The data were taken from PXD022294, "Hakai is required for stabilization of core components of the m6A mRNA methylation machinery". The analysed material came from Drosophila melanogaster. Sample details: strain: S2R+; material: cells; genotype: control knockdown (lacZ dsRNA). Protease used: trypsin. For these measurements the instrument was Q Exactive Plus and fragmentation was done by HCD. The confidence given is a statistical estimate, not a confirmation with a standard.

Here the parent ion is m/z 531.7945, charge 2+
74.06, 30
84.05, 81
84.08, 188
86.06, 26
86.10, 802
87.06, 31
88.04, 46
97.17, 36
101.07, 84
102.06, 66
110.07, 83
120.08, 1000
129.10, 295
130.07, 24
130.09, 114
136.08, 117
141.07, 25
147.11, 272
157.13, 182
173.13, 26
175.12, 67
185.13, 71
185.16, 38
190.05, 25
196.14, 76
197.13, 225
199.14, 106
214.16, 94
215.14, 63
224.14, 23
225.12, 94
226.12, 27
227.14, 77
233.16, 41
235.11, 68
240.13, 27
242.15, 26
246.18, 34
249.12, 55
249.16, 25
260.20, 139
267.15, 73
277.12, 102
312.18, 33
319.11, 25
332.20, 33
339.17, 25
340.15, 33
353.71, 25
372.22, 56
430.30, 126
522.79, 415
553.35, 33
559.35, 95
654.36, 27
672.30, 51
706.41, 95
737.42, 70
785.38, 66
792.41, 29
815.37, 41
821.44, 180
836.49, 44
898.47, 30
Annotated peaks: y1 +K = 147.11, y2 +L = 260.20, y4 +GI = 430.30, y5 +E = 559.35, y6 +F = 706.41, y6(2+) = 353.71, y7 +D = 821.44, b2 +QL = 242.15, y1-H2O = 129.10, y1-NH3 = 130.09, b2-H2O = 224.14, b2-NH3 = 225.12, b3-H2O = 339.17, b3-NH3 = 340.15, b6-H2O = 672.30, b7-H2O = 785.38, b8-H2O = 898.47, a1 = 101.07, a2 = 214.16, precursor-H2O(2+) = 522.79, internal FE-CO = 249.12, internal FE = 277.12, Imm-E-H2O = 84.05, Imm-K-NH3 = 84.08, Imm-L/I = 86.10, Imm-D = 88.04, Imm-E = 102.06, Imm-F = 120.08
Best candidate: QLDFEGILK (0.99)
Theoretical neutral mass: 1061.5757 Da
Error: -1.2 ppm
Cleavages seen: 6 of 8
Residues the ladder does not order: Q1-L2, G6-I7